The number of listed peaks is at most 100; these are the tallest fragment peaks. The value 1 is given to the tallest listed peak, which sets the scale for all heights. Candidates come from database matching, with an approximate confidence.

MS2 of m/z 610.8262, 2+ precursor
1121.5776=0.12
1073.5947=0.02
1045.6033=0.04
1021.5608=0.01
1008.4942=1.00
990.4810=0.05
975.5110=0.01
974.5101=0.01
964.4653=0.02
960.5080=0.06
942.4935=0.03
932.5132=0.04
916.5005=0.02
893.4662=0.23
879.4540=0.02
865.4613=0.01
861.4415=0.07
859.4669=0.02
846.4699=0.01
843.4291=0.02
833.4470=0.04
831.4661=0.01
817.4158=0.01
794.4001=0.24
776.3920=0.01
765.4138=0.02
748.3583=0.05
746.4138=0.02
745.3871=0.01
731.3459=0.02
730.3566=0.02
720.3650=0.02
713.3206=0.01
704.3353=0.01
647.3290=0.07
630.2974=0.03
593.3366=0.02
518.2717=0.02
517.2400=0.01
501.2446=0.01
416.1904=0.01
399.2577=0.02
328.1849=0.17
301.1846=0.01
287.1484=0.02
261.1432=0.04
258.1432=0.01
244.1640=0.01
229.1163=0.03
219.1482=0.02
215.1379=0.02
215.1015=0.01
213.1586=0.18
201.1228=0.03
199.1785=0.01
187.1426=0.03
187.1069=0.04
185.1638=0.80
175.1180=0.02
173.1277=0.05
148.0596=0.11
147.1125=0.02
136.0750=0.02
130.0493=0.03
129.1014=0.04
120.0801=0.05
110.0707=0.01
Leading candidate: VIDVFRETLE (very high, 99%)
Precursor error: -5.7 ppm
Share of listed intensity explained: 82%
Residues the ladder does not order: R6-E7
Annotation:
  148.0596 y(1)
  261.1432 y(2)
  647.3290 y(5)
  794.4001 y(6)
  893.4662 y(7)
  1008.4942 y(8)
  1121.5776 y(9)
  213.1586 b(2)
  328.1849 b(3)
  859.4669 b(7)
  960.5080 b(8)
  1073.5947 b(9)
  130.0493 y(1)-H2O
  776.3920 y(6)-H2O
  990.4810 y(8)-H2O
  942.4935 b(8)-H2O
  185.1638 a(2)
  831.4661 a(7)
  932.5132 a(8)
  1045.6033 a(9)
  187.1069 int DV-CO
  187.1426 int TL-CO
  201.1228 int ID-CO
  215.1015 int DV
  215.1379 int TL
  229.1163 int ID
  518.2717 int DVFR
  120.0801 immonium F

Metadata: Proteolytic enzyme: trypsin. Fragmentation by HCD; spectra measured on Orbitrap Exploris 480.